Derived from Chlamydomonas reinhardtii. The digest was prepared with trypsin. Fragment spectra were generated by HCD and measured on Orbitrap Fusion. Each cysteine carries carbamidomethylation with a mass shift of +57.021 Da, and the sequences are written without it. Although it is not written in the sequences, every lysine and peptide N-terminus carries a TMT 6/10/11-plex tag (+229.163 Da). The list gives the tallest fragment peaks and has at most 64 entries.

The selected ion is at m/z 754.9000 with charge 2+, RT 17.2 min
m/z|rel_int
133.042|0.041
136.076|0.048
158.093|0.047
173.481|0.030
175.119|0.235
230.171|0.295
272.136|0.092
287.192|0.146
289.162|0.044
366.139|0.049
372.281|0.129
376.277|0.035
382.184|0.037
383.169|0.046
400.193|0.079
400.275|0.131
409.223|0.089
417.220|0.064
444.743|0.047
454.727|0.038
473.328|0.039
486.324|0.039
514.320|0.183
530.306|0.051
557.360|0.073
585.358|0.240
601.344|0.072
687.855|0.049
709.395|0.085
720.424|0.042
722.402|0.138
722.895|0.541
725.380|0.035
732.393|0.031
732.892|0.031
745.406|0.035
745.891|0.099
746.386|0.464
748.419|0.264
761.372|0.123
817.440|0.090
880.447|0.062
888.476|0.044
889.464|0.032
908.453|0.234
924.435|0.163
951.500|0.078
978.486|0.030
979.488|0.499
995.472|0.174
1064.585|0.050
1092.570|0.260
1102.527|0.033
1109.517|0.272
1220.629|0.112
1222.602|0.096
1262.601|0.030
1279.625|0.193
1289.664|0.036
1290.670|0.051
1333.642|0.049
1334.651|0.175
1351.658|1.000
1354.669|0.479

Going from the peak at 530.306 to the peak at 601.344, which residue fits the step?
Observed 71.038, residue mass 71.037, matched to alanine (A).

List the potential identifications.
* GLNAYCAIQNR | 99%

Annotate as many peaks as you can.
979.488 b7; 746.386 p-NH3(2+); 230.171 whole tag; 1109.517 y9; 748.419 b5; 1092.570 b8; 585.358 b4; 175.119 y1; 908.453 b6; 514.320 b3; 995.472 y8; 924.435 y7; 287.192 b1; 400.275 b2; 372.281 a2; 761.372 y6; 1220.629 b9; 745.891 p-H2O(2+); 1222.602 y10; 272.136 y2-NH3; 400.193 y3-NH3; 951.500 a7; 557.360 a4; 601.344 y5; 417.220 y3; 530.306 y4; 1064.585 a8; 136.076 imm(Y); 158.093 y1-NH3; 289.162 y2; 720.424 a5; 133.042 imm(C(cam)); 486.324 a3

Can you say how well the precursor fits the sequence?
Against the calculated m/z of 754.8957, the error is +5.7 ppm.

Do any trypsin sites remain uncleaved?
No missed cleavages.